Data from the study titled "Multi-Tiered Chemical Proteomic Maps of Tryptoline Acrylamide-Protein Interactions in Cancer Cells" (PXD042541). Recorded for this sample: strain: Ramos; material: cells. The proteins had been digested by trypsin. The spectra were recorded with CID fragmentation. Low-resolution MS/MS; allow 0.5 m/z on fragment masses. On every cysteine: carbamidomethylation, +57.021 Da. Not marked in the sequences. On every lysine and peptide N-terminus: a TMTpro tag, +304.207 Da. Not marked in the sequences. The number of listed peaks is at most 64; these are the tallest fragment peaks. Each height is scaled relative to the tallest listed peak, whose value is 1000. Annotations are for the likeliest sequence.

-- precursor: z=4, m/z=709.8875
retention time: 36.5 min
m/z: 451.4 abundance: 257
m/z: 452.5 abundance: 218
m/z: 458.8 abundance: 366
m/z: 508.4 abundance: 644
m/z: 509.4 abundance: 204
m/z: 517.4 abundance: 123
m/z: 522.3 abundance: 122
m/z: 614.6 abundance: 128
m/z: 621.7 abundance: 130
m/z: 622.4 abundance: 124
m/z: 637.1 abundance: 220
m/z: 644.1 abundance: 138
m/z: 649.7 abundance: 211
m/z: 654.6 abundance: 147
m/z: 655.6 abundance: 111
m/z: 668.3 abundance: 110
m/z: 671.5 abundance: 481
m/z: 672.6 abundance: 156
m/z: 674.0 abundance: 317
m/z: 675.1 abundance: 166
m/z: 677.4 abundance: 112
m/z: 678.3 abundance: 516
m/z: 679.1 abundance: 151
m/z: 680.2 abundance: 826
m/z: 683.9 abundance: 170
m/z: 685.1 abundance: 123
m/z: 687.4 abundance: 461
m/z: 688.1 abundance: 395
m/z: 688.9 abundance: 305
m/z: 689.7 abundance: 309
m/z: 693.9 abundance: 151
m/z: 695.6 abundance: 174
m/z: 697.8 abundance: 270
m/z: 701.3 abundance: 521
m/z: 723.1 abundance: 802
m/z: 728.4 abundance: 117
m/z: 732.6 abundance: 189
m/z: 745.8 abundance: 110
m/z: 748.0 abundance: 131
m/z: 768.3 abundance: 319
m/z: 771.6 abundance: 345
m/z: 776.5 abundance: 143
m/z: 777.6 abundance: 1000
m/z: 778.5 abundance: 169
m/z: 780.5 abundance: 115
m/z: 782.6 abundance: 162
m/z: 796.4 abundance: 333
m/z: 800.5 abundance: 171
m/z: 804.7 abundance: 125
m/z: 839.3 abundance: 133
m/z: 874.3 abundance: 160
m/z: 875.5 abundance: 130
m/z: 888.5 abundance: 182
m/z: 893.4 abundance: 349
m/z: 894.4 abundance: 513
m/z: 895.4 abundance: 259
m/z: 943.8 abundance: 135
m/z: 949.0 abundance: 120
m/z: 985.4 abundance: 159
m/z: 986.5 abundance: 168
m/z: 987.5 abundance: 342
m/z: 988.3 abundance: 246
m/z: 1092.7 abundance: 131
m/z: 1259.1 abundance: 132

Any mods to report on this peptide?
No modification to report.

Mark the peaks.
451.4: y1; 508.4: y2; 671.5: y3; 800.5: y4; 683.9: y8²⁺; 732.6: y9²⁺; 949.0: y10²⁺; 517.4: b2; 654.6: b3; 687.4: b7²⁺; 796.4: b15³⁺; 782.6: y4-H2O; 509.4: y2+i; 672.6: y3+i

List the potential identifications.
VIHTGEKPYNCEEYGK
Certainty: 0.99

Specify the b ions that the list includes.
b2, b3, b7 and b15.

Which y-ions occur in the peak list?
y1, y2, y3, y4, y8, y9 and y10.

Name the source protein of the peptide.
Zinc finger protein 430 (ZNF430, Q9H8G1), residues 533 to 548.

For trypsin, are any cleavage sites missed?
Missed sites: 0.